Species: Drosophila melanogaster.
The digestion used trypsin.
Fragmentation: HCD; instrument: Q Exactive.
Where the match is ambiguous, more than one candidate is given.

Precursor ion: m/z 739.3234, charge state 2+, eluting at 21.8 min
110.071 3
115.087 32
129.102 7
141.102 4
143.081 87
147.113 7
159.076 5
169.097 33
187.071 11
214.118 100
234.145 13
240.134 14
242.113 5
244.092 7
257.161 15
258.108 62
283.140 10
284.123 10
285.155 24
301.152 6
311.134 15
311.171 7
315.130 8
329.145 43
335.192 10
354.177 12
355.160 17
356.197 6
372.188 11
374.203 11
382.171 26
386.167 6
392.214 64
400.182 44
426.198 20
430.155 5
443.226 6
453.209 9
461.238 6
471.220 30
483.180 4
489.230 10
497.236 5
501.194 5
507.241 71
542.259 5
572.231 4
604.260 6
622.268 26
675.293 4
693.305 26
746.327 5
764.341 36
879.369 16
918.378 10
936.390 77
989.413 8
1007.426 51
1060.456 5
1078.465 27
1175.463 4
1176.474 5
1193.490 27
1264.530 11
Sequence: AAAADAAGDAADN[Deamidated]GTSK (99%)
PTMs: deamidation on N13 | Theoretical neutral mass: 1476.6328 Da | Precursor mass error: -0.4 ppm | Cleavages seen: 15 of 16 | Taxon: Drosophila melanogaster | Neutral mass: 1476.632 Da
Interpreted peaks:
a2+	115.087
y1-H2O+	129.102
b2+	143.081
y1+	147.113
int. GT	159.076
int. AD	187.071
b3+	214.118
y2+	234.145
int. AGD	244.092
a4+	257.161
int. AAD	258.108
b4+	285.155
int. DAAG	315.130
int. AAAD	329.145
y3+	335.192
a5+	372.188
y4-H2O+	374.203
b5-H2O+	382.171
y4+	392.214
b5+	400.182
a6+	443.226
b6-H2O+	453.209
b6+	471.220
y5-H2O+	489.230
y5+	507.241
b7+	542.259
y6-H2O+	604.260
y6+	622.268
y7-H2O+	675.293
y7+	693.305
y8-H2O+	746.327
y8+	764.341
y9+	879.369
y10-H2O+	918.378
y10+	936.390
y11-H2O+	989.413
y11+	1007.426
y12-H2O+	1060.456
y12+	1078.465
y13-NH3+	1176.474
y13+	1193.490
y14+	1264.530